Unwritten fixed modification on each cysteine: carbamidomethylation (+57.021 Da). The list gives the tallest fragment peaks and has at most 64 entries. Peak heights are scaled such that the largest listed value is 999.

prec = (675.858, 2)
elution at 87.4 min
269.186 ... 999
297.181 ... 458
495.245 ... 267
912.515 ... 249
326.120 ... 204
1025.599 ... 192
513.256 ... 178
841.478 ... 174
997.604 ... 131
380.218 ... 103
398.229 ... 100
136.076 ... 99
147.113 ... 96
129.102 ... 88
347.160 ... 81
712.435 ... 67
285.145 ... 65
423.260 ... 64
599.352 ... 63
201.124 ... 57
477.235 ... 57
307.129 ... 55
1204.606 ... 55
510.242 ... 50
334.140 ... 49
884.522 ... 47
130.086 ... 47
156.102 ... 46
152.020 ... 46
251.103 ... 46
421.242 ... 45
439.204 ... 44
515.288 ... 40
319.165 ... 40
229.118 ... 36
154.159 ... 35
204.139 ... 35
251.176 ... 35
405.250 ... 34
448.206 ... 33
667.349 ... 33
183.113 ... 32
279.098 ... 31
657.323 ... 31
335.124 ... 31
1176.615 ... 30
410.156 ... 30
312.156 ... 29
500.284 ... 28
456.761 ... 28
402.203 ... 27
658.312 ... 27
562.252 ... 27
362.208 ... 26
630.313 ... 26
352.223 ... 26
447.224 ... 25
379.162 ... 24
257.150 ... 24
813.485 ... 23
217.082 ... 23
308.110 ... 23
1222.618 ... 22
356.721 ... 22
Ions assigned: no assignments
Potential peptides: no reliable match
Measured neutral mass: 1349.701 Da

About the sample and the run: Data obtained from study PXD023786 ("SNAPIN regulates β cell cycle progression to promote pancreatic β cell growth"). Taxonomy: Mus musculus. Conditions of this sample: strain: Min6; material: pancreatic beta cell line cells; treatment: anti-Flag pull-down; extract: Flag immunoprecipitation eluate. The peptides result from digestion with trypsin. Run on Orbitrap Fusion Lumos, fragmented with HCD.